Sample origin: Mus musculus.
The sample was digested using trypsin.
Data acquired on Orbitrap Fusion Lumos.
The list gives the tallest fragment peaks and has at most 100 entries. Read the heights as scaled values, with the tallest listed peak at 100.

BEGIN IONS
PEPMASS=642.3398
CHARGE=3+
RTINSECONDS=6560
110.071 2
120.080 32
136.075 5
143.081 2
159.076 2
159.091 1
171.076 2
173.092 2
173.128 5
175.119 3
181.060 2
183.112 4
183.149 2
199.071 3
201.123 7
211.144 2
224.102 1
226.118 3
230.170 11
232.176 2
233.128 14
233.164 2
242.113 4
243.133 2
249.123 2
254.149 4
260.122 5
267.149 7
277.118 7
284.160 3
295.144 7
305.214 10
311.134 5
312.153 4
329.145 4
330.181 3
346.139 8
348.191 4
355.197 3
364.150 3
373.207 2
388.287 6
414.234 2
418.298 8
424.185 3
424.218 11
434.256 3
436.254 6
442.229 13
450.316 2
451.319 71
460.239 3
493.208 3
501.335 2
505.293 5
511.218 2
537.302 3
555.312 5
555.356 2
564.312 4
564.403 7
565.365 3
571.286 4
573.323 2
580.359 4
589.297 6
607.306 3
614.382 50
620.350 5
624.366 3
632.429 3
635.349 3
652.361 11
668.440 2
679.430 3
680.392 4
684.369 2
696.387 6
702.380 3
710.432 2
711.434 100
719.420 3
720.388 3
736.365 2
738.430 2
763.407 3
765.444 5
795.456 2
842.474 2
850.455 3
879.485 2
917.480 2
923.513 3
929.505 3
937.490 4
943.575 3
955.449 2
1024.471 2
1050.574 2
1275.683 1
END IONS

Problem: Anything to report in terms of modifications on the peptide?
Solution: Yes. Reportable: a TMTpro tag on K14.

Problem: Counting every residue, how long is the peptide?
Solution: 14 residues long.

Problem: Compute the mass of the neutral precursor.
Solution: Take the m/z, subtract 1.00728, multiply what remains by 3, and you get 1923.998 Da.

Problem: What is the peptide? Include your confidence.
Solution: ISATSIFFESMPYK(tmtpro) (0.99)

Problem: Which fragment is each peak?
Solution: imm F at 120.080; imm Y at 136.075; internal SA at 159.076; internal AT at 173.092; a2 at 173.128; b2-H2O at 183.112; b2 at 201.123; internal SAT-H2O at 242.113; internal FE-CO at 249.123; b3-H2O at 254.149; internal SAT at 260.122; internal FF-CO at 267.149; internal FE at 277.118; internal FF at 295.144; intact tag at 305.214; internal SIF-H2O at 330.181; internal FES-H2O at 346.139; internal SIF at 348.191; b4-H2O at 355.197; internal FES at 364.150; b4 at 373.207; internal FFE at 424.185; b5-H2O at 442.229; y1 at 451.319; b5 at 460.239; internal FFES at 511.218; b6-H2O at 555.312; b6 at 573.323; y2 at 614.382; b7-H2O at 702.380; y3 at 711.434; b7 at 720.388; y4 at 842.474; y5 at 929.505

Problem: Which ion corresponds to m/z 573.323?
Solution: Peak at m/z 573.323, assigned b6: the first 6 residues (ISATSI), charge 1+.

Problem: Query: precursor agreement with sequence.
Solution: Error in ppm: -0.1 (calculated m/z 642.3398).